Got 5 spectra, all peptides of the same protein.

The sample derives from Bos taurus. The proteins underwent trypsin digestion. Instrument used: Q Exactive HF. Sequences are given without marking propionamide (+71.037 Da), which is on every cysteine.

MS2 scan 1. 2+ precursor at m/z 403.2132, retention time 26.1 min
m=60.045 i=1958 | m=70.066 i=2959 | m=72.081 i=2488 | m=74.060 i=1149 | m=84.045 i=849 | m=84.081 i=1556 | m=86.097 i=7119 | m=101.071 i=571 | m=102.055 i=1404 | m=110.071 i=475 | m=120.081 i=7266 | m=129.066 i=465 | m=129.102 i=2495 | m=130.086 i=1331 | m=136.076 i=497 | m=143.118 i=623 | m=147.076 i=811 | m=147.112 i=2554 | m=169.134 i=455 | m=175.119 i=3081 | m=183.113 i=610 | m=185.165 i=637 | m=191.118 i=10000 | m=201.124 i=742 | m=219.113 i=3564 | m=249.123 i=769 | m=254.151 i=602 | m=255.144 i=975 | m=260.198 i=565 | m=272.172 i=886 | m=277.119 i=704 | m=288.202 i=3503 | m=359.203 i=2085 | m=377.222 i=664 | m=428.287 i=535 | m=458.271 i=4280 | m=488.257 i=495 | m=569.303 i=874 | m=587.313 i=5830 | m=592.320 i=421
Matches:
1) AFEVSPR (near certain, 99%)
Fragment ions:
immonium S	60.045
immonium P	70.066
immonium V	72.081
immonium E-H2O	84.045
immonium E	102.055
immonium F	120.081
y1	175.119
a2	191.118
b2	219.113
int. FE-CO	249.123
y2-NH3	255.144
y2	272.172
int. FE	277.119
y3	359.203
y4	458.271
y5-H2O	569.303
y5	587.313

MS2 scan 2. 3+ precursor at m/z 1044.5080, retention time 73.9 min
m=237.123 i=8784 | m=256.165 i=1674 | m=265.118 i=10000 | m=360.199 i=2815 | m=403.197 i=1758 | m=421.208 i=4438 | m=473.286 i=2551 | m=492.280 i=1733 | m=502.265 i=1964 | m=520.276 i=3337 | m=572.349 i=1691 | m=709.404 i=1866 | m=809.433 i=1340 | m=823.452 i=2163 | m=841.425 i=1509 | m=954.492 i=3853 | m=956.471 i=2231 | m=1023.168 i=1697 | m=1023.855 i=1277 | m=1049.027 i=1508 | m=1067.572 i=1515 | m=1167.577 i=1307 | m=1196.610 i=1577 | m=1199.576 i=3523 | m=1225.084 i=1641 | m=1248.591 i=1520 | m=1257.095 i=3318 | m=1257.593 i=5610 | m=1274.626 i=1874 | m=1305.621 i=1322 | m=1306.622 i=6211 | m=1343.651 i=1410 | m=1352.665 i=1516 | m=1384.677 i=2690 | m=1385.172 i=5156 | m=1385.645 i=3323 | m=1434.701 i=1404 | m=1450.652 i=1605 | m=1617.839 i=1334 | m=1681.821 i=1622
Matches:
1) TYVGVVDGEDEKASPQLM[+15.9949]EIMNHVLGQR (near certain, 99%)
Fragment ions:
a2	237.123
int. VGV	256.165
b2	265.118
y3	360.199
b4-H2O	403.197
b4	421.208
y4	473.286
a5	492.280
b5-H2O	502.265
b5	520.276
y5	572.349
y6	709.404
y14-CH4SO++	809.433
y7	823.452
y14++	841.425
y8	954.492
y26+++	956.471
prec-CH4SO+++	1023.168
y18++	1049.027
y9	1067.572
y21-CH4SO++	1167.577
y10	1196.610
y21++	1199.576
y22-CH4SO++	1225.084
y22-NH3++	1248.591
y22++	1257.095
y22++ 13C	1257.593
y23-CH4SO++	1274.626
y23++	1306.622
y11	1343.651
y25-CH4SO++	1352.665
y25++	1384.677
y25++ 13C	1385.172
b14	1450.652
y14-CH4SO	1617.839
y14	1681.821

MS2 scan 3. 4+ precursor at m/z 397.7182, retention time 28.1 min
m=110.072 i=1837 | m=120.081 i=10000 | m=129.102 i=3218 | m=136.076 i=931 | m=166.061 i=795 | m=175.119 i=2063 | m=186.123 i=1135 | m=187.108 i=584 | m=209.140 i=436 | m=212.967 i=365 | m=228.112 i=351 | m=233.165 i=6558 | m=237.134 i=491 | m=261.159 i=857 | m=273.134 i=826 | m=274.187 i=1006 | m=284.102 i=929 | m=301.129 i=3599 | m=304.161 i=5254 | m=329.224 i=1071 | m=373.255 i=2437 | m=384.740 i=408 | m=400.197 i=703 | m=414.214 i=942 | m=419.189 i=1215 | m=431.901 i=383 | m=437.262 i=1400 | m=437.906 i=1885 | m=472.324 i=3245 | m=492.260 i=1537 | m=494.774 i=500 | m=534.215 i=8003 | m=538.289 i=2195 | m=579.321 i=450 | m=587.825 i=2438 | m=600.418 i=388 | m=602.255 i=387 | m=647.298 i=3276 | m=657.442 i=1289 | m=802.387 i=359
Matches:
1) LYHVSDSEGKVVVR (near certain, 99%)
Fragment ions:
immonium H	110.072
immonium Y	136.076
y1	175.119
y2	274.187
y6++	329.224
y3	373.255
y7-H2O++	384.740
int. YHV	400.197
b3	414.214
y8++	437.262
y12+++	437.906
y4	472.324
y13+++	492.260
y9++	494.774
y10++	538.289
y11++	587.825
y5	600.418
y6	657.442

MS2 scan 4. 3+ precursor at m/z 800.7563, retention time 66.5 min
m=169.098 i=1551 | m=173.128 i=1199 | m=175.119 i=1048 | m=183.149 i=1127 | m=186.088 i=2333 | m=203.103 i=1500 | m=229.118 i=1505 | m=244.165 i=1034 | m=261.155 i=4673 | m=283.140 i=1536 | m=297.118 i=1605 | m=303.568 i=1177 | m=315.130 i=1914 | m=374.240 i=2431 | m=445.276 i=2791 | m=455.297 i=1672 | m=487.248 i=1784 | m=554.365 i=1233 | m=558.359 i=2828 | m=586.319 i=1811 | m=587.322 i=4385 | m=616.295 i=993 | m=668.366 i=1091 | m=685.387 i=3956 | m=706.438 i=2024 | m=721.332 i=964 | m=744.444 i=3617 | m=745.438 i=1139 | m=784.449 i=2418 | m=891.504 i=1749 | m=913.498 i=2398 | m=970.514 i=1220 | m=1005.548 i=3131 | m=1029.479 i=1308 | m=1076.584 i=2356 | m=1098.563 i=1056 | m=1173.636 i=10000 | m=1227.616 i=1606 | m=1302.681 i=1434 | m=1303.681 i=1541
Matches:
1) TEKQVVVEGQEPANFWLALGGK (near certain, 99%)
Fragment ions:
int. PA	169.098
int. GQ	186.088
a2	203.103
int. VE	229.118
y3	261.155
int. PAN	283.140
int. EGQ-H2O	297.118
int. EGQ	315.130
y4	374.240
y5	445.276
int. KQVV	455.297
b4	487.248
y6	558.359
b5	586.319
y11++	587.322
b6-NH3	668.366
b6	685.387
y7	744.444
b7	784.449
y8	891.504
b8	913.498
b9	970.514
y9	1005.548
y10	1076.584
b10	1098.563
y11	1173.636
b11	1227.616
y12	1302.681
y12 13C	1303.681

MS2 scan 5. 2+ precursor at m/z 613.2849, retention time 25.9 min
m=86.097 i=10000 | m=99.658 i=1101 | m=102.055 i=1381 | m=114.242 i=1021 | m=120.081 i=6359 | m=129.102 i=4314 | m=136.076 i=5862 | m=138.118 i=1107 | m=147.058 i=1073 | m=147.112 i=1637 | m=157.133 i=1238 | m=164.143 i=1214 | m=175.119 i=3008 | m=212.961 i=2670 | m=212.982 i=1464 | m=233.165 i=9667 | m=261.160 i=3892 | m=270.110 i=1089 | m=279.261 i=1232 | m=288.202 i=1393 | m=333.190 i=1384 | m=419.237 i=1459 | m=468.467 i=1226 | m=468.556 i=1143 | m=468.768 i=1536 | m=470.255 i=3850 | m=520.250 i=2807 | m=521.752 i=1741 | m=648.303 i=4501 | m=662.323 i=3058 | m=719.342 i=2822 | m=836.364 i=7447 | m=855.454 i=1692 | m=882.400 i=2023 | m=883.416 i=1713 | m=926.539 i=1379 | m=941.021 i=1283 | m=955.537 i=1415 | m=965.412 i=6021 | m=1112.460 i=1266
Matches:
1) LFECSNQTGR (near certain, 99%)
Fragment ions:
immonium L/I	86.097
immonium E	102.055
immonium F	120.081
y1	175.119
a2	233.165
b2	261.160
y3	333.190
y6	662.323
y7	836.364
y8	965.412

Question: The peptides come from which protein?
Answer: Villin-1 (VIL1, Q3SZP7).

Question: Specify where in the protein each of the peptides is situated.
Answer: TYVGVVDGEDEKASPQLMEIMNHVLGQR (206-233), LYHVSDSEGKVVVR (255-268), AFEVSPR (530-536), TEKQVVVEGQEPANFWLALGGK (580-601), LFECSNQTGR (621-630).

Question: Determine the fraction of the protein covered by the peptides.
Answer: Coverage: 81 of 827 residues, 10%.